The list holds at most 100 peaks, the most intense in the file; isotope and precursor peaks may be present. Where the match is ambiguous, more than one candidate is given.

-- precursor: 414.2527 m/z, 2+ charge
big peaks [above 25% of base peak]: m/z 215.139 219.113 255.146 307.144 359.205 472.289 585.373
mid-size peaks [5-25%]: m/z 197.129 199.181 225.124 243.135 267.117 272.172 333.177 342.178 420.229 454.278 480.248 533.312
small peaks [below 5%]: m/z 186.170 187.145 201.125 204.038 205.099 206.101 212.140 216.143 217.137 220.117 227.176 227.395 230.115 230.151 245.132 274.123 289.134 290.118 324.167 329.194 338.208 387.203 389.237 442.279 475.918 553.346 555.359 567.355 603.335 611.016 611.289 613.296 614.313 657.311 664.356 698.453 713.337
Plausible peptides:
1. ELILSPR | high, 98%
Error: -0.5 ppm
Cleavages seen: 5 of 6
Source protein: Stathmin (STMN1, P16949)
Protein positions: 21-27
Organism: Homo sapiens
Measured neutral mass: 826.491 Da
Order not shown by the fragments: P6-R7
Peak labels: 199.181 [internal LI-CO]; 201.125 [internal LS]; 215.139 [a2]; 216.143 [a2 M+1]; 225.124 [b2-H2O]; 227.176 [internal LI]; 243.135 [b2]; 255.146 [y2-NH3]; 272.172 [y2]; 338.208 [b3-H2O]; 342.178 [y3-NH3]; 359.205 [y3]; 454.278 [y4-H2O]; 472.289 [y4]; 585.373 [y5]; 698.453 [y6]

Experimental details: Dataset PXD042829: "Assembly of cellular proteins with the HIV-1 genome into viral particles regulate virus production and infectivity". Taxon: Homo sapiens. The protein sample was treated with trypsin for digestion. Mass spectrometer: Q Exactive. Multiply charged fragments may be listed at their singly charged m/z, since the data were charge-deconvoluted.